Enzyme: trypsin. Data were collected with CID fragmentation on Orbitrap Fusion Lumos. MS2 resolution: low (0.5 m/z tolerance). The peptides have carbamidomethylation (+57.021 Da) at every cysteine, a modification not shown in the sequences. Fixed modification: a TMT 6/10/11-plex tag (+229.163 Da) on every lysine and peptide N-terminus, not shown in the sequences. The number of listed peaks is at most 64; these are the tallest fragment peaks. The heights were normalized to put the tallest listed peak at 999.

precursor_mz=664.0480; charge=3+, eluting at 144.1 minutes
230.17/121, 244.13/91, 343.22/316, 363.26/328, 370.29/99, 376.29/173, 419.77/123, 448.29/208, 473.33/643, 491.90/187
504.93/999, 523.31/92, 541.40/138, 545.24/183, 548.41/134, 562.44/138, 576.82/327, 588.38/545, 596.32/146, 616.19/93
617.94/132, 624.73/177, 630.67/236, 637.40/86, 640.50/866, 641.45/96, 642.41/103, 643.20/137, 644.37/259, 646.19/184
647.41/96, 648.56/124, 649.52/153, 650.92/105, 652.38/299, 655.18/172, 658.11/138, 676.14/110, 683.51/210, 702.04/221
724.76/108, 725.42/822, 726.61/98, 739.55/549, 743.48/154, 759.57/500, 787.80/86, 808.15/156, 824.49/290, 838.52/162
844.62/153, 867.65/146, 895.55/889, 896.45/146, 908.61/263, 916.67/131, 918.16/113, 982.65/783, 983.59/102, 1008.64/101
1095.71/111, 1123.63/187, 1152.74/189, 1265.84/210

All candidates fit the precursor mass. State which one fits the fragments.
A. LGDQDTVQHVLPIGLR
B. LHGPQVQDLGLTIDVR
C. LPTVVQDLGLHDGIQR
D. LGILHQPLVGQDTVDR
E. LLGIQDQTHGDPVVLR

C; LPTVVQDLGLHDGIQR. b and y ions matched in the spectrum: 4 for A, 4 for B, 28 for C, 4 for D and 6 for E.

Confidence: 99%
Interpreted peaks:
343.22	b1
363.26	y6 2+
419.77	y7 2+
448.29	y8 2+
473.33	y4
504.93	y9 2+
541.40	b3
548.41	b8 2+
562.44	y10 2+
576.82	b9 2+
588.38	y5
640.50	b4
641.45	b4 13C
658.11	prec-H2O 3+
676.14	y12 2+
702.04	b11 2+
725.42	y6
726.61	y6 13C
739.55	b5
759.57	b12 2+
824.49	y15 2+
838.52	y7
844.62	b14 2+
867.65	b6
895.55	y8
896.45	y8 13C
908.61	b15 2+
982.65	b7
983.59	b7 13C
1008.64	y9
1095.71	b8
1123.63	y10
1152.74	b9
1265.84	b10